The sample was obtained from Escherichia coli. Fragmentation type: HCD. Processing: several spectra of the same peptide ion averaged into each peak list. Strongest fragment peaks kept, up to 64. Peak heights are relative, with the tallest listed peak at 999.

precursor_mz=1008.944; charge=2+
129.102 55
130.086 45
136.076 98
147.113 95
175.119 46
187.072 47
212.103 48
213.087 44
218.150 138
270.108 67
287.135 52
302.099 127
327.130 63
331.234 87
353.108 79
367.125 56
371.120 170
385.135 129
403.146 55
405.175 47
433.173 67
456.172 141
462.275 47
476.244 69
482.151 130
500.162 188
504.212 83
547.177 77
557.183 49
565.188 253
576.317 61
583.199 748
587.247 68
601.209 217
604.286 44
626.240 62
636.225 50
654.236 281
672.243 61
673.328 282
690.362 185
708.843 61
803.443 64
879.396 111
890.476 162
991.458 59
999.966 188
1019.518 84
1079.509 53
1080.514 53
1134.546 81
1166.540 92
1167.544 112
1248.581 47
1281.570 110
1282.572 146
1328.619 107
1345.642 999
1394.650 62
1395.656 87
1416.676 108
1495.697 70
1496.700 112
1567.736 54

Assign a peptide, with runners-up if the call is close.
Q(-17.03)SN(+0.98)GETAPNDESINNMLAK
Estimated confidence: 99%

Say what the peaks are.
y1-H2O+: 129.10
y1-NH3+: 130.09
y1+: 147.11
int GE: 187.07
int PN: 212.10
y2+: 218.15
int N(+0.98)GE: 302.10
int PND: 327.13
y3+: 331.23
b4-H2O+: 353.11
b4+: 371.12
int N(+0.98)GET: 403.15
int PNDE: 456.17
y4+: 462.28
b5-H2O+: 482.15
b5+: 500.16
y5+: 576.32
b6-H2O+: 583.20
b6+: 601.21
b7-H2O+: 654.24
b7+: 672.24
y12++: 673.33
y6+: 690.36
y13++: 708.84
y7+: 803.44
y8+: 890.48
y9+: 1019.52
y10+: 1134.55
y11+: 1248.58
y12-NH3+: 1328.62
y12+: 1345.64
y13+: 1416.68

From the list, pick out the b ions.
b4, b5, b6 and b7.

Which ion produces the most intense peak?
The ion y12+ accounts for m/z 1345.642: the last 12 residues (PNDESINNMLAK), charge 1+.